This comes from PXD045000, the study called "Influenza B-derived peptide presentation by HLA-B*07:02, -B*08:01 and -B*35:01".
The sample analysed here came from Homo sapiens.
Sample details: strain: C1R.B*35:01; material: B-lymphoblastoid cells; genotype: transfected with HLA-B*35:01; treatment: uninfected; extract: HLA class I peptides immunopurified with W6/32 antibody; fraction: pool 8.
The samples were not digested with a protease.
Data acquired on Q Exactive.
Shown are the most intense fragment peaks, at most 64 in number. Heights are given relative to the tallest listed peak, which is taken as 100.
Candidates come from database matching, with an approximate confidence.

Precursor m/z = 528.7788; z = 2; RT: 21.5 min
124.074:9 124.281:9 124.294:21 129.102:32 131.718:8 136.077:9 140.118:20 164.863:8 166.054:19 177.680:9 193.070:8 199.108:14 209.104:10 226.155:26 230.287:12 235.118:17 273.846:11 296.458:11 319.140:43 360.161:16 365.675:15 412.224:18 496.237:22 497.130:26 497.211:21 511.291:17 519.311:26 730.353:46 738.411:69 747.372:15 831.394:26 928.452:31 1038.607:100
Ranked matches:
#1 KPTPNTVHY (prob. 99%)
Calculated monoisotopic mass: 1055.5400 Da
Precursor error: +2.9 ppm
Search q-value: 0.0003
From protein: Prostaglandin G/H synthase 2 (PTGS2, P35354)
Protein's organism: Homo sapiens
Order not fixed by the main ion series: P4-V7, H8-Y9
Ion assignments: 319.140 y_2, 730.353 y_6, 365.675 y_6^2, 831.394 y_7, 928.452 y_8, 226.155 b_2, 738.411 b_7, 136.077 immonium Y